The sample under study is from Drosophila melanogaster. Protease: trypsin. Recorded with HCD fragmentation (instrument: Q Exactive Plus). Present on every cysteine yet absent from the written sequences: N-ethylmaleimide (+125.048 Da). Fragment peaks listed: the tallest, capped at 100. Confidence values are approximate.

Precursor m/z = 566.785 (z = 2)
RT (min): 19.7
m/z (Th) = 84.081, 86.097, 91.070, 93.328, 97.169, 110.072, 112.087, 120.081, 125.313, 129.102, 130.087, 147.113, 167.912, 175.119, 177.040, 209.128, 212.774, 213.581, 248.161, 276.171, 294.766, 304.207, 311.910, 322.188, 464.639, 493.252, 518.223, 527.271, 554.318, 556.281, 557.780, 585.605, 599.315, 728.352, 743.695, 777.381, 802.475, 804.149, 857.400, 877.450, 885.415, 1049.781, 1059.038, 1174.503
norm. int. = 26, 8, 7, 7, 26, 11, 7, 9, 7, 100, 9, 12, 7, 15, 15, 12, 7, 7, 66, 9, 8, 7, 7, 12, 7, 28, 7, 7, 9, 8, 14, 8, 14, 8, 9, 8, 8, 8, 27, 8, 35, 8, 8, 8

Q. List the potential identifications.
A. FKEEHVDTK
Match confidence: near certain

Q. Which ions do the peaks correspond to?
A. y1-18 at 129.102, y2 at 248.161, b7 at 885.415, y8^2 at 493.252, y7 at 857.400, imm(K-17) at 84.081, prec-18^2 at 557.780, y5 at 599.315, y1 at 147.113, imm(H) at 110.072, y1-17 at 130.087, b2 at 276.171, imm(F) at 120.081, y6 at 728.352

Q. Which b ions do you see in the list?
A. b2 and b7.

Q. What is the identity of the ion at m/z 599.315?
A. Identity of m/z 599.315: y5 - the last 5 residues (HVDTK), charge 1+.

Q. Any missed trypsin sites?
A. Yes, 1; the enzyme did not cut after K2.

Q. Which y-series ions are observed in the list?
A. y1, y2, y5, y6, y7 and y8.